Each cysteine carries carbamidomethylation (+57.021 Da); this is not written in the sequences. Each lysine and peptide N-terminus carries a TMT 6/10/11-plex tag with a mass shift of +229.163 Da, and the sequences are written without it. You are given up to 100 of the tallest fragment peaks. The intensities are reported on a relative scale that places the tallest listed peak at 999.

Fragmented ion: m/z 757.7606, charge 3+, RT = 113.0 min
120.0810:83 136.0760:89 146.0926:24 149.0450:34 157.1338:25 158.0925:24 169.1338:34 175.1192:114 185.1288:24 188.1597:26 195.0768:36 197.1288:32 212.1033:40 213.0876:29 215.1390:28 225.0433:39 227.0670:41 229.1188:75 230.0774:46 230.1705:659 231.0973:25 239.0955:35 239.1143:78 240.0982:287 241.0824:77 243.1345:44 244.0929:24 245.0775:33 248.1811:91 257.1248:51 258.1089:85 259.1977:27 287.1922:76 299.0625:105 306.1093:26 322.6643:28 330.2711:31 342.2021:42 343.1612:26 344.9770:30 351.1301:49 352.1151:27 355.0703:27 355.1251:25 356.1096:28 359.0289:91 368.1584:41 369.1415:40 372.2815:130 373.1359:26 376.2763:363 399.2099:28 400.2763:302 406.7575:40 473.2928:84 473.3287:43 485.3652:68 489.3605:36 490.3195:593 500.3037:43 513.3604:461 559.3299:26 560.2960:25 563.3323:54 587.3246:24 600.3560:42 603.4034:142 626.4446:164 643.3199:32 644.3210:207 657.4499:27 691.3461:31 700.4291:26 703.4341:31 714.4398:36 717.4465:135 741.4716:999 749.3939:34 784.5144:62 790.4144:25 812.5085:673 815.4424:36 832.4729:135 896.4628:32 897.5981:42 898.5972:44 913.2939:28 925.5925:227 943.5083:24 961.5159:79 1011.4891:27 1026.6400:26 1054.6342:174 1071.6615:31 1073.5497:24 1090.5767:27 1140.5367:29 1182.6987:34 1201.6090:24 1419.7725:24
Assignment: GIILDALEQQEDNINK, probability 99%
PTMs: only the fixed ones | Chemical formula: C93[13C]8H169N23[15N]2O33 | Calculated mass: 2270.2524 Da | Share of listed intensity explained: 72% | Source protein: PRA1 family protein 3 (Arl6ip5, Q8R5J9) | Protein's organism: Mus musculus | Specificity: one end was not made by the enzyme | Order taken from the database: none
What each peak is: b(5) (741.4716), b(6) (812.5085), tag ion (230.1705), y(2) (490.3195), b(3) (513.3604), y(1) (376.2763), b(2) (400.2763), EQ-H2O internal (240.0982), b(7) (925.5925), b(8) (1054.6342), b(4) (626.4446), y(3) (603.4034), y(4) (717.4465), y(5) (832.4729), a(2) (372.2815), EQ internal (258.1089), y(2)-NH3 (473.2928), y(6) (961.5159), b(1) (287.1922), LD internal (229.1188), a(3) (485.3652), a(6) (784.5144), QQ internal (257.1248), DN internal (230.0774), LE internal (243.1345), a(7) iso1 (898.5972), a(7) (897.5981), ILD internal (342.2021), ED-H2O internal (227.0670), y(5)-NH3 (815.4424), b(9) (1182.6987), ED internal (245.0775), LE-CO internal (215.1390), a(1) (259.1977), DNI internal (343.1612), QED internal (373.1359), a(8) (1026.6400), QED-H2O internal (355.1251), AL-CO internal (157.1338), y(6)-H2O (943.5083), AL internal (185.1288)

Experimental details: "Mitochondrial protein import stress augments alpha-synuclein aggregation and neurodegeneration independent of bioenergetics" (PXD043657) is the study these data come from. The sample analysed here came from Mus musculus. Sample details: material: spinal cord, Triton X-100 insoluble fraction; extract: 0.5% Triton X-100 insoluble fraction. Protein digestion was performed with trypsin. What were the spectra measured on? Orbitrap Fusion Lumos.